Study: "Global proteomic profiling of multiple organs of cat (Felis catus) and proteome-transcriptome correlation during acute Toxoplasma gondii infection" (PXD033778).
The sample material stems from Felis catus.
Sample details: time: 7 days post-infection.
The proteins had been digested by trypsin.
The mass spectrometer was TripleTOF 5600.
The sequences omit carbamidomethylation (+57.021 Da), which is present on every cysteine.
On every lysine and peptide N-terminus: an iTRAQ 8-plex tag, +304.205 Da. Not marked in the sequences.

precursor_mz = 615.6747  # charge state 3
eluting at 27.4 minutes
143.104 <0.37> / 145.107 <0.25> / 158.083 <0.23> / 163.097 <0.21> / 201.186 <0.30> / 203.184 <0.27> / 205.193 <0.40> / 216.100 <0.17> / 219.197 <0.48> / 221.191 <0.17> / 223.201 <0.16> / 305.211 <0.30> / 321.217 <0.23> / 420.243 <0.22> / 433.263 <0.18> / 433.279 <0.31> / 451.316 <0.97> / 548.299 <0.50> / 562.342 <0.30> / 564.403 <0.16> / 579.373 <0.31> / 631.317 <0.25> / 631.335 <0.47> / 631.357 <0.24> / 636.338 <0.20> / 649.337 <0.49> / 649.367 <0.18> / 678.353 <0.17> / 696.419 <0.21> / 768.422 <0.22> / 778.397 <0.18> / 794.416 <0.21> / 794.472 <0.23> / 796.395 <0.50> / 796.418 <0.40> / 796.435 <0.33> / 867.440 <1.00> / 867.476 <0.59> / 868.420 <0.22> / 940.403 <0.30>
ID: QDTFALASQQK (prob. 0.99)
Modified residues: only the fixed ones; Formula: C67[13C]14H133N21[15N]2O25; Bond coverage: 9 of 10; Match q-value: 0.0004; Measured neutral mass: 1844.002 Da; Order not fixed by the main ion series: S8-Q9
Identified fragments: {"internal-SQ": 216.10, "intact tag": 305.21, "y5++": 433.26, "b1": 433.28, "y1": 451.32, "b2": 548.30, "y2-NH3": 562.34, "y2": 579.37, "b3-H2O": 631.34, "b3": 649.34, "y9++": 649.37, "a4": 768.42, "b4-H2O": 778.40, "y4": 794.47, "b4": 796.42, "b5": 867.44}